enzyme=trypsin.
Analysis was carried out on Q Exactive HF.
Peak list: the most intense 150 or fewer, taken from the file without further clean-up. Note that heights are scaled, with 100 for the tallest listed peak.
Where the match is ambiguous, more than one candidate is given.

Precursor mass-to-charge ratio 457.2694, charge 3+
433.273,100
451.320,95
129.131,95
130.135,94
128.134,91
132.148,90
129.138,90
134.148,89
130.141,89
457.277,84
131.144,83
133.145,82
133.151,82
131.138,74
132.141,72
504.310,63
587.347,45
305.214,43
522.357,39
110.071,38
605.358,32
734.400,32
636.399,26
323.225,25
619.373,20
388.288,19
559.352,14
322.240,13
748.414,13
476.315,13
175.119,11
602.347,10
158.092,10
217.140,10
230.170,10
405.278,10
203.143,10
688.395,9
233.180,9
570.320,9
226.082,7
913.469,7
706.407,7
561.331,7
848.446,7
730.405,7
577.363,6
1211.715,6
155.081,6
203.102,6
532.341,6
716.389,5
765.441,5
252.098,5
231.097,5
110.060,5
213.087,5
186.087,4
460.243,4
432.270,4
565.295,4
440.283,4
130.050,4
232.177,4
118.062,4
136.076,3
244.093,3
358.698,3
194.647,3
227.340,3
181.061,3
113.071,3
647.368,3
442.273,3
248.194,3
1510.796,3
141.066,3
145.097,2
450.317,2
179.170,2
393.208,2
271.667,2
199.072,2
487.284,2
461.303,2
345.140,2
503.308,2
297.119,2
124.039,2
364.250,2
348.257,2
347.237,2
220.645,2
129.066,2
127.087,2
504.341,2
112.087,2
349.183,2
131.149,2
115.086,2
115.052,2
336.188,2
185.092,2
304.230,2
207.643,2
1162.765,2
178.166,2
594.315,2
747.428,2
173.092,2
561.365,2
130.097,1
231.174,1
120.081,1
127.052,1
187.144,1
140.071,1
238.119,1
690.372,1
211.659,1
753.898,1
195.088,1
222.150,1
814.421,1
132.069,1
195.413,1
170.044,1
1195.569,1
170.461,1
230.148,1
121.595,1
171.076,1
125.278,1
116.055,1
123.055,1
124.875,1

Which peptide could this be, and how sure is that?
[TMTpro]-QATENAK[TMTpro]
Probability correct: 99%

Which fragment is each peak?
y1 (451.32) | y2 (522.36) | y3 (636.40) | y4 (765.44) | b1 (433.27) | b2 (504.31) | b3 (605.36) | b4 (734.40) | b5 (848.45) | y3-NH3 (619.37) | y4-H2O (747.43) | y4-NH3 (748.41) | b2-NH3 (487.28) | b3-H2O (587.35) | b4-H2O (716.39) | a1 (405.28) | a2 (476.32) | a3 (577.36) | a4 (706.41) | int. AT-CO (145.10) | int. AT-H2O (155.08) | int. NA-CO (158.09) | int. AT (173.09) | int. NA (186.09) | int. TE-CO (203.10) | int. TE-H2O (213.09) | int. EN-H2O (226.08) | int. TE (231.10) | int. EN (244.09) | int. TEN (345.14) | tag ion (305.21) | tag reporter (128.13) | tag reporter (129.13) | tag reporter (129.14) | tag reporter (130.14) | tag reporter (130.14) | tag reporter (131.14) | tag reporter (131.14) | tag reporter (131.15) | tag reporter (132.14) | tag reporter (132.15) | tag reporter (133.15) | tag reporter (133.15) | tag reporter (134.15)

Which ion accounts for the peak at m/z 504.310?
The ion b2 gives the peak at m/z 504.310; it corresponds to the first 2 residues (QA), charge 1+.